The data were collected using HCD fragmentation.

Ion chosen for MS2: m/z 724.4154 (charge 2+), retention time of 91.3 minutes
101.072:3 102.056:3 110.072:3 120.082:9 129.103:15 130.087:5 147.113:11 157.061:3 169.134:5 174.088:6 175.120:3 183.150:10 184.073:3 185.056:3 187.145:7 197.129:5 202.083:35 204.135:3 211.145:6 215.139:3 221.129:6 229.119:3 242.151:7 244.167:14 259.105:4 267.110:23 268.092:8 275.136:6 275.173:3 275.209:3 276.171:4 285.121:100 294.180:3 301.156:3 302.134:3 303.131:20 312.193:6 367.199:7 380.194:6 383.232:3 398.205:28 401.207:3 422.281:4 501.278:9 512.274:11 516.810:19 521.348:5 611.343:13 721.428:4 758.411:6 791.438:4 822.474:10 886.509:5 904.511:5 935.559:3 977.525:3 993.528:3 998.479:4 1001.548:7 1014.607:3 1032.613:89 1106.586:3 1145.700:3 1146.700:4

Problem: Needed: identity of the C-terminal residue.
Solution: It is lysine (K).

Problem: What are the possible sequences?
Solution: {"NSTIPITAEVFKK": "99%"}

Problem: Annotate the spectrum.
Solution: {"b3-H2O": 285.121, "y9": 1032.613, "b2": 202.083, "b4-H2O": 398.205, "b3": 303.131, "y9^2": 516.810, "y1-H2O": 129.103, "int(PITAEV)": 611.343, "int(PITAE)": 512.274, "y1": 147.113, "y7": 822.474, "int(IP-CO)": 183.150, "imm F": 120.082, "int(TI-CO)": 187.145, "int(IP)": 211.145, "a2": 174.088, "int(TIP)": 312.193, "a3": 275.136, "y1-NH3": 130.087, "int(TI-H2O)": 197.129, "y4": 521.348, "y3": 422.281, "y6": 721.428, "int(FK)": 276.171, "y10 iso1": 1146.700, "int(TAE)": 302.134, "y10": 1145.700, "int(TIP-H2O)": 294.180, "int(TAEV)": 401.207, "imm E": 102.056, "int(TI)": 215.139, "b2-NH3": 185.056, "y8": 935.559, "b2-H2O": 184.073, "y2": 275.209, "int(PITA)": 383.232, "y9-H2O": 1014.607, "int(EV)": 229.119}

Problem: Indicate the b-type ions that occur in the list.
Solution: b2 and b3.